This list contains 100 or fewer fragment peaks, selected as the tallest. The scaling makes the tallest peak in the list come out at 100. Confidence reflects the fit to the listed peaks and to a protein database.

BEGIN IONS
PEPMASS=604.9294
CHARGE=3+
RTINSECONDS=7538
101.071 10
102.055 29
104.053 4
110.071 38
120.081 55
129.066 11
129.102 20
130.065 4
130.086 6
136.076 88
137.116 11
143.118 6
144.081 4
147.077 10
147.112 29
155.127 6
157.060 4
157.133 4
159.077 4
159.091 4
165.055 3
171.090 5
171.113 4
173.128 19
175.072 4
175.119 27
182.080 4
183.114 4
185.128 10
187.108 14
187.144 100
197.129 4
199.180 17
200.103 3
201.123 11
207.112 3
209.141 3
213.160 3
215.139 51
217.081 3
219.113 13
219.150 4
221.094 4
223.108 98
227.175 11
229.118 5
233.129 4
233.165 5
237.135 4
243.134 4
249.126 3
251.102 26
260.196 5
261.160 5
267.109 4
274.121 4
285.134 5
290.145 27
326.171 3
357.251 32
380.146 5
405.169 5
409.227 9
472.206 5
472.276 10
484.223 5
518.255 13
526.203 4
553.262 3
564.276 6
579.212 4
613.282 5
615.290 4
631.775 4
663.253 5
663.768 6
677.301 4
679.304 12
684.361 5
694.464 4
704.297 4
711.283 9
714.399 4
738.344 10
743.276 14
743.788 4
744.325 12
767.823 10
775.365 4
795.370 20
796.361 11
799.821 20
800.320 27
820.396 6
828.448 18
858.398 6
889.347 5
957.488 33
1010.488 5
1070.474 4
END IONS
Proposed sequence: TLLC[Carbamidomethyl]HDM[Oxidation]MGGYLDDR
Certainty: possible, 50%
Lower-ranked matches: TLLC[Carbamidomethyl]HDMM[Oxidation]GGYLDDR, possible, 45%
These differ only in where the modification sits.
From protein: Cytosolic endo-beta-N-acetylglucosaminidase (ENGASE, Q8NFI3); Protein's organism: Homo sapiens
Annotated peaks for the leading candidate: 104.053 [immonium M]; 110.071 [immonium H]; 136.076 [immonium Y]; 175.119 [y(1)]; 187.144 [a(2)]; 197.129 [b(2)-H2O]; 215.139 [b(2)]; 290.145 [y(2)]; 405.169 [y(3)]; 518.255 [y(4)]; 711.283 [y(12)-CH4SO++]; 738.344 [y(6)]; 743.276 [y(12)++]; 767.823 [y(13)-CH4SO++]; 795.370 [y(7)]; 799.821 [y(13)++]; 800.320 [y(13)++ M+1]

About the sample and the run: Organism: Homo sapiens. Sample conditions: material: FFPE prostate tissue; method: super-SILAC spike-in, SAX fractionation, Q Exactive. Proteolytic enzyme: trypsin. Fragment ions were generated by HCD.